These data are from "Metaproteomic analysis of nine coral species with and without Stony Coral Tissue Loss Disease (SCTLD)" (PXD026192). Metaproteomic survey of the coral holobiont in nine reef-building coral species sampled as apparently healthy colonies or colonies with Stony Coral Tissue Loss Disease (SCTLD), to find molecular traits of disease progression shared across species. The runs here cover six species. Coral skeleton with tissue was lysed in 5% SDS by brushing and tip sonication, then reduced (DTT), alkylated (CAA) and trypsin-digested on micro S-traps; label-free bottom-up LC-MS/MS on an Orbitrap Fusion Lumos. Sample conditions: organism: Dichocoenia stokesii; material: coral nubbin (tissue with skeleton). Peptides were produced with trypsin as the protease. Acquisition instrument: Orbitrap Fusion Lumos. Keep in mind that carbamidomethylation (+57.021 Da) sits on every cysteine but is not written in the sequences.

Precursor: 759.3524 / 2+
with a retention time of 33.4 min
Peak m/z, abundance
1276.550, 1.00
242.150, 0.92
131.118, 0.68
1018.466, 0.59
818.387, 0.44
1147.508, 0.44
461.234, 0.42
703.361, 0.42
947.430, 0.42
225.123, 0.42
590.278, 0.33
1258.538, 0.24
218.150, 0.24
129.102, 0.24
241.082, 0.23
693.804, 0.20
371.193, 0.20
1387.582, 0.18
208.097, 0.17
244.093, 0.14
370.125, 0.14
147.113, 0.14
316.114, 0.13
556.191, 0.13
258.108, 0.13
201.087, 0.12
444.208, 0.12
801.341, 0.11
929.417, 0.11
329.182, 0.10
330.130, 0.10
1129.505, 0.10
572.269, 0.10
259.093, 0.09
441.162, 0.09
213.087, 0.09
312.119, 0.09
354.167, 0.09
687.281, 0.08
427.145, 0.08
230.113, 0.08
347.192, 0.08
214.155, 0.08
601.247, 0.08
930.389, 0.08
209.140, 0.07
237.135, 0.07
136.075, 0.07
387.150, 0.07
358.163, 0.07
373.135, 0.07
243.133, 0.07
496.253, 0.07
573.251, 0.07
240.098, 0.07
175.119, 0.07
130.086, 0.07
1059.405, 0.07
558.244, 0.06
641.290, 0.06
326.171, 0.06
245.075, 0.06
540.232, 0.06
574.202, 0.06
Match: LQEEAEDLENEAK
Est. probability: 99%
Molecular formula: C62H100N16O28 | Calculated monoisotopic mass: 1516.6893 Da | Error: +0.6 ppm | Intensity explained: 79% | Cleavages seen: 11 of 12 | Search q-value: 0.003 | Measured neutral mass: 1516.690 Da
Labelled peaks: 129.10 = y1-H2O, 130.09 = y1-NH3, 147.11 = y1, 201.09 = internal EA, 214.16 = a2, 218.15 = y2, 225.12 = b2-NH3, 230.11 = internal QE-CO, 240.10 = internal QE-H2O, 241.08 = internal EE-H2O, 242.15 = b2, 243.13 = internal LE, 244.09 = internal EN, 245.08 = internal ED, 258.11 = internal QE, 259.09 = internal EE, 312.12 = internal EEA-H2O, 316.11 = internal AED, 329.18 = y3-H2O, 330.13 = internal EEA, 347.19 = y3, 354.17 = b3-NH3, 358.16 = internal EDL, 371.19 = b3, 373.14 = internal ENE, 387.15 = internal QEE, 444.21 = y4-NH3, 461.23 = y4, 572.27 = y5-H2O, 573.25 = y5-NH3, 590.28 = y5, 693.80 = y12-H2O^2+, 703.36 = y6, 818.39 = y7, 929.42 = y8-H2O, 947.43 = y8, 1018.47 = y9, 1129.51 = y10-H2O, 1147.51 = y10, 1258.54 = y11-H2O, 1276.55 = y11, 1387.58 = y12-NH3